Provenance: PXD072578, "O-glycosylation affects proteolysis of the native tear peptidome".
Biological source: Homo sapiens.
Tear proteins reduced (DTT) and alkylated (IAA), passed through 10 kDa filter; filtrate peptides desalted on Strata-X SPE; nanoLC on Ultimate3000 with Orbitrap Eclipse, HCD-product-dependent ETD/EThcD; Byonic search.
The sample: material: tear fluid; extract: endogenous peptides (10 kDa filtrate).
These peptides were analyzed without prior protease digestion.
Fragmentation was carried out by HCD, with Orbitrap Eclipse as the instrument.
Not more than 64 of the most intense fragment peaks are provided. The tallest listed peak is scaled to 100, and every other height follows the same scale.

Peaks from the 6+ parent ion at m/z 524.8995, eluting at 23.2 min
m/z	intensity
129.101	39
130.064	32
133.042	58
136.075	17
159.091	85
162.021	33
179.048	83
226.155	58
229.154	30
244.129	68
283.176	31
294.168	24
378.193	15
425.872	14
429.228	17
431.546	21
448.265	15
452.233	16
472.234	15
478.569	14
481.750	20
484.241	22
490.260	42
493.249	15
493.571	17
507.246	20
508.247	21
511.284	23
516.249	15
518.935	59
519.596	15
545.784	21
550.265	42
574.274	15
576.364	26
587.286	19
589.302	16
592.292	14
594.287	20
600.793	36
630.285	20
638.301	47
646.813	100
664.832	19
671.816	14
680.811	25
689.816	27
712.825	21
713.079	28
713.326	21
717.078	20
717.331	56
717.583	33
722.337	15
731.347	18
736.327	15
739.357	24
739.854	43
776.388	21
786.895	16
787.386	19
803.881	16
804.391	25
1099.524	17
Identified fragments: 179.048 is y1+ | 689.816 is y11++ | 448.265 is b3+ | 576.364 is b4+ | 481.750 is b7++ | 545.784 is b8++ | 589.302 is b9++ | 646.813 is b10++ | 431.546 is b10+++ | 739.854 is b11++ | 493.571 is b11+++ | 803.881 is b12++ | 680.811 is y11-H2O++ | 638.301 is b10-NH3++ | 731.347 is b11-NH3++ | 136.075 is Y immonium | 159.091 is W immonium
Leading candidate: RYKKPEC[+57.0215]QSDWQC[+57.0215]PGKKRC[+57.0215]C[+57.0215]PDTC[+57.0215]
Confidence in the match: highly likely
Alternatives: none in contention
Theoretical neutral mass: 3143.3616 Da; Backbone bonds with an ion: 10 of 23; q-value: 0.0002; Source protein: Antileukoproteinase (SLPI, P03973); Taxon: Homo sapiens